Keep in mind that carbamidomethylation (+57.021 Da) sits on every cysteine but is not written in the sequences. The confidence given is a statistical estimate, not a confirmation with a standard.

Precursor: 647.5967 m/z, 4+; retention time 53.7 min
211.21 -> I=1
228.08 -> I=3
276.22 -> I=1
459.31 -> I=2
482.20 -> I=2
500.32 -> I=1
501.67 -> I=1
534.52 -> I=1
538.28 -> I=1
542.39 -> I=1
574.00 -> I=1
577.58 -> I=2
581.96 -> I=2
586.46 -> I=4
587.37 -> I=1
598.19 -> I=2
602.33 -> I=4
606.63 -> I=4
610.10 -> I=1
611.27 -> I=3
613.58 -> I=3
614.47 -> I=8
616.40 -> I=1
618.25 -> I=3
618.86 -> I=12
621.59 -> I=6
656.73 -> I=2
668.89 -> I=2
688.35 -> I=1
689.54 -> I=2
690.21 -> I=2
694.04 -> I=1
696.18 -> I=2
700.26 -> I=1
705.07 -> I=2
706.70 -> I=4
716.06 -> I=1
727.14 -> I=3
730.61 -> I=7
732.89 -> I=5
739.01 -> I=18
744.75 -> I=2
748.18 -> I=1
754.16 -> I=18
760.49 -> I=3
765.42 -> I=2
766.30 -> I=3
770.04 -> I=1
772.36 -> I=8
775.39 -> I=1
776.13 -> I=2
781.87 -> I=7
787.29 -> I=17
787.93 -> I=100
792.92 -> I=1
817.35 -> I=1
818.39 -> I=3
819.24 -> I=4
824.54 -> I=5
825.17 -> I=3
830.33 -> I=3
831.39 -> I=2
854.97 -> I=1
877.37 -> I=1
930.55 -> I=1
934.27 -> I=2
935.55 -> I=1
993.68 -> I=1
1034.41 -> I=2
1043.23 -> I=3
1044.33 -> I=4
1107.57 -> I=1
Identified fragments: b2 at 228.08, y11 2+ at 621.59, y21 3+ at 754.16, b8-H2O at 760.49, y17 2+ at 934.27
Suggested sequence: VQTAALHGPKPMDSSHIKVTNVKE
ID confidence: 99%
Mods: none
Share of listed intensity explained: 10%
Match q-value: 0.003
Protein: Branched-chain-amino-acid aminotransferase, mitochondrial (eca39, O14370)
Location: 49-72
Organism: Schizosaccharomyces pombe
Observed mass: 2586.358 Da
Residues whose order the peaks leave open: V1-Q2, A4-H7, G8-D13, S14-E24

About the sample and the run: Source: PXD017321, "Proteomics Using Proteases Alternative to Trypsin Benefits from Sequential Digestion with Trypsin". The sample under study is from Schizosaccharomyces pombe OY26. Recorded for this sample: strain: oy26; material: whole cell lysate; extract: in-gel digest with GluC. Cleaved with Glu-C. The spectra come from LTQ Orbitrap Elite, and fragmentation was by CID. Expect fragment mass errors of up to 0.5 m/z.